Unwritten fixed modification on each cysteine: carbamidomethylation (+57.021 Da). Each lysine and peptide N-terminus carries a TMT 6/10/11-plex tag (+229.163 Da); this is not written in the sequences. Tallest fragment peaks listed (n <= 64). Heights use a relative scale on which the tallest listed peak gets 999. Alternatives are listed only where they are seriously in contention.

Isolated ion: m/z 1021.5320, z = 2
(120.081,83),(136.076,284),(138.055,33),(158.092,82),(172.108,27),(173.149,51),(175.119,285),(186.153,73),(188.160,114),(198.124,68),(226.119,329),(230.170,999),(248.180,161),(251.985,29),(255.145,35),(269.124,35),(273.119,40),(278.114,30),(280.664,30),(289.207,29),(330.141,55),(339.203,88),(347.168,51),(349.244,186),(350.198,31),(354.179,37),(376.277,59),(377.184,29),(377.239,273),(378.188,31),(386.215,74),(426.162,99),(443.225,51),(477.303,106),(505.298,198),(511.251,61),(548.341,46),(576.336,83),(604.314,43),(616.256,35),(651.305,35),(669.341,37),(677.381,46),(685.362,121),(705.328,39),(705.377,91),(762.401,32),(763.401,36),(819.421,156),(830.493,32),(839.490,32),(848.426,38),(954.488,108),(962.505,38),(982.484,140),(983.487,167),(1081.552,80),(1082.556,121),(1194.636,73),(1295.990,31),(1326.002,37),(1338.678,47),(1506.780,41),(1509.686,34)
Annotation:
y1	175.119
y3	347.168
y6	685.362
y7	848.426
y12++	669.341
b1	377.239
b2	505.298
b3	576.336
b4	705.377
b5	762.401
b6	819.421
b7	982.484
b8	1081.552
b9	1194.636
y1-NH3	158.092
y2-NH3	273.119
y3-NH3	330.141
y4-NH3	443.225
a1	349.244
a2	477.303
a3	548.341
a4	677.381
a7	954.488
internal PQ-CO	198.124
internal PQ	226.119
internal GGY	278.114
internal PQI	339.203
internal GGYV	377.184
internal PQIGD	511.251
imm(F)	120.081
imm(Y)	136.076
whole tag	230.170
b7 13C	983.487
Leading candidate: FQAEGGYVLYPQIGDR
Match confidence: very high
Modified residues: only the fixed ones | Chemical formula: C91[13C]4H141N22[15N]O27 | Theoretical neutral mass: 2041.0472 Da | Precursor mass error: +1.1 ppm | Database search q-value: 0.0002 | From protein: Ephrin B3 (Efnb3, A0ABK0LLF6) | Measured neutral mass: 2041.049 Da

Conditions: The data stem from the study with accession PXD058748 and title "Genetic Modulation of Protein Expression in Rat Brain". The sample comes from Rattus norvegicus. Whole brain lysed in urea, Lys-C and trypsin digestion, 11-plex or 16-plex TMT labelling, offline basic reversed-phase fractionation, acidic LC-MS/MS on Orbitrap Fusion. Recorded for this sample: material: whole brain. Digest: trypsin. Acquisition: HCD on Orbitrap Fusion.